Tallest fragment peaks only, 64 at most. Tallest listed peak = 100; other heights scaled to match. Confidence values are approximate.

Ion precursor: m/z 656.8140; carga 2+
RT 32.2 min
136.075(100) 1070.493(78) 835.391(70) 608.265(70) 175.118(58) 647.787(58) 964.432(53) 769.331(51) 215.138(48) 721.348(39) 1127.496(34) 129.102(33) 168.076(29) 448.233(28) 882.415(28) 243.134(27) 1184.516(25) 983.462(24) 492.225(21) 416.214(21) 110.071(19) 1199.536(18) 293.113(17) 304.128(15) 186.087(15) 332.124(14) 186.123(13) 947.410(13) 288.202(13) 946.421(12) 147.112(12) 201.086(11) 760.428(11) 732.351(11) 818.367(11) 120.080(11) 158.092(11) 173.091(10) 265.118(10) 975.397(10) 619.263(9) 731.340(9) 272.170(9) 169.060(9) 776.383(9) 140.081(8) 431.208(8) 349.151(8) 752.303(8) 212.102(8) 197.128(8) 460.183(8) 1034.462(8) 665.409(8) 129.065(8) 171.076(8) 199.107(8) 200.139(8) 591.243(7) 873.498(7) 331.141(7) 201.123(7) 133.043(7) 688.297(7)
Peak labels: {"y1": 175.118, "y4": 492.225, "y6": 769.331, "y7": 882.415, "y8": 983.462, "y9": 1070.493, "y10": 1199.536, "b2": 243.134, "y1-NH3": 158.092, "y6-NH3": 752.303, "a2": 215.138, "internal STLN": 416.214, "Imm-Y": 136.075}
Best hit: LESTLNYGMER (prob. 99%)
Chemical formula: C55H89N15O20S
Calculated monoisotopic mass: 1311.6129 Da
Intensity explained: 37%
Cleavages seen: 7 of 10
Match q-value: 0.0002
Protein: Coatomer subunit beta' (COPB2, P35606)
Residues: 263-273
Species: Homo sapiens
Probable second peptide in the scan: QGYENLC[Carbamidomethyl]C[Carbamidomethyl]LR/2 at m/z 656.79, with b2 186.087, y2 288.202, b3 349.151, y3 448.233, y4 608.265, y5 721.348, y6 835.391, y7 964.432, y8 1127.496, y9 1184.516

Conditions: The sample was sourced from Homo sapiens. Experimental condition: strain: HEK293T; material: cells; genotype: control vector; treatment: control (empty vector); extract: anti-Flag immunoprecipitation. Digestion was done with trypsin. These are HCD spectra acquired on Orbitrap Fusion Lumos.